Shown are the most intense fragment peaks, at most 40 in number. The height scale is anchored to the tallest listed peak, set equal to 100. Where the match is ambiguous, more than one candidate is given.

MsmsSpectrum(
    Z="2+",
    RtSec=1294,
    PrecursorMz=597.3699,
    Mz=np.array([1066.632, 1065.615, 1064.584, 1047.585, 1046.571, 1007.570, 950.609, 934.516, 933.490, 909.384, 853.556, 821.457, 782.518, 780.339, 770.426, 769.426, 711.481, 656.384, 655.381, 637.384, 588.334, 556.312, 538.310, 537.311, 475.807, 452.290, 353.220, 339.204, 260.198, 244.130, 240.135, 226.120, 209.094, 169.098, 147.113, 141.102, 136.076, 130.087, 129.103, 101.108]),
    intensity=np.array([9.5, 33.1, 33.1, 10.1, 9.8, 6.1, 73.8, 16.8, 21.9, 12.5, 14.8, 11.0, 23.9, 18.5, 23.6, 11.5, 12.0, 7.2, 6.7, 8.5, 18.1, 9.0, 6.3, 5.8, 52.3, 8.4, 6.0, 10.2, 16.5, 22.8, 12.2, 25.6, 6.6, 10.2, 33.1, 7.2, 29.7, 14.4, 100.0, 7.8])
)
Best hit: KDPAALPQIIK (99%)
Modifications: none | Molecular formula: C55H96N14O15 | Error: +6.1 ppm | Explained intensity: 60% | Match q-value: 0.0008 | From protein: Acetolactate synthase (SAMN02745219_01101, A0A1M6E5D1) | Observed mass: 1192.725 Da | Specificity: one end was not made by the enzyme
Labelled peaks: y1-H2O 129.103; y9 950.609; y9^2+ 475.807; y1 147.113; b2-H2O 226.120; y7 782.518; b2 244.130; y2 260.198; y8 853.556; y1-NH3 130.087; int. PAA 240.135; y6 711.481; b8 821.457; int. PA 169.098; int. LPQ 339.204; int. LPQI 452.290; a1 101.108; int. PA-CO 141.102; int. PAAL 353.220

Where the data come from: The sample is from Desulfofundulus sp. TPOSR. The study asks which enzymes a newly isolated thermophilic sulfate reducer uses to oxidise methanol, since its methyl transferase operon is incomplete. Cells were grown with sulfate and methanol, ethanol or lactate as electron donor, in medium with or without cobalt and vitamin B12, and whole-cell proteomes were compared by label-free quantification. Experimental condition: strain: TPOSR (DSM 110707); genome: GCF_011393055.1; material: cells; treatment: lactate (20 mM) as electron donor; time: mid-exponential phase. Proteolysis: trypsin. Instrument: Orbitrap Exploris 480, HCD.